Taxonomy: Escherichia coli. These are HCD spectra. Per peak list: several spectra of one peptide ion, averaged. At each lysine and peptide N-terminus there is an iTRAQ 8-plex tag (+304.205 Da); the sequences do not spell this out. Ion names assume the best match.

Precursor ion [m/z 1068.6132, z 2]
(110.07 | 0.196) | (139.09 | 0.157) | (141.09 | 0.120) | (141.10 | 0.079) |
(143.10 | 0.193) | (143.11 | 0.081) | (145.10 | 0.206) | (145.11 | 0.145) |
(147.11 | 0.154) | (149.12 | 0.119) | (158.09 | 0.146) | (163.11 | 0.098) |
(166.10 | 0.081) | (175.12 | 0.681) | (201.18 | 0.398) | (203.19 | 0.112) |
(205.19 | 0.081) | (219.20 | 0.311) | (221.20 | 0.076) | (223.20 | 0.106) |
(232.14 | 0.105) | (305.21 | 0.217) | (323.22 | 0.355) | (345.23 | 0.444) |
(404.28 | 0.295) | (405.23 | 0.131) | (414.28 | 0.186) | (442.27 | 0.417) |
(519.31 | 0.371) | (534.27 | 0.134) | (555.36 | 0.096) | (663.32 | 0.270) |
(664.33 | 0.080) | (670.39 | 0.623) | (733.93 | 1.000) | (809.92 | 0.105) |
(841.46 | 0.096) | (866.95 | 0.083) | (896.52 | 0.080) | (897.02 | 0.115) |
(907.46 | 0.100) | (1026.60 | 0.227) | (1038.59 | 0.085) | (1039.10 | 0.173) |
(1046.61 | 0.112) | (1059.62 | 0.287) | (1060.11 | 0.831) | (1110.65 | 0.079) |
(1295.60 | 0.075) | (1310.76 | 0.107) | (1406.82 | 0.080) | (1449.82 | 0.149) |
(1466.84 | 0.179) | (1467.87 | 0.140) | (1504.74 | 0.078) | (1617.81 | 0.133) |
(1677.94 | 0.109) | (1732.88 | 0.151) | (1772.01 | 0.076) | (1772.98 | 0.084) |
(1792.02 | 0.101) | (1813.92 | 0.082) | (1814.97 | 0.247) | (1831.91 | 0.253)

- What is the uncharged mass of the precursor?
  First m/z − 1.00728, then × 2: 2135.212 Da.

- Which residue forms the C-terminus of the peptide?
  R, arginine.

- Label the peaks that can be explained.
  - 175.12: y1 +R
- 232.14: y2 +G
- 345.23: y3 +L
- 1026.60: y9
- 733.93: y13(2+)
- 442.27: b1 +H
- 555.36: b2 +L
- 670.39: b3 +D
- 841.46: b5 +GN
- 1110.65: b7 +IR
- 1792.02: b13
- 896.52: b13(2+)
- 158.09: y1-17
- 1449.82: y13-17
- 1677.94: y15-17
- 414.28: a1
- 1059.62: p-18(2+)
- 1060.11: p-17(2+)
- 110.07: imm. H
- 305.21: cleaved tag
- 897.02: b13(2+) M+1

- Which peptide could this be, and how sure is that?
  HLDGNIRPQTILELGR
Chance of being right: 99%

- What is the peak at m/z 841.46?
  m/z 841.46 is labelled b5, which refers to the first 5 residues (HLDGN), charge 1+.

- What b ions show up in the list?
  b1, b2, b3, b5, b7 and b13.

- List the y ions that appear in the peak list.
  y1, y2, y3, y9 and y13.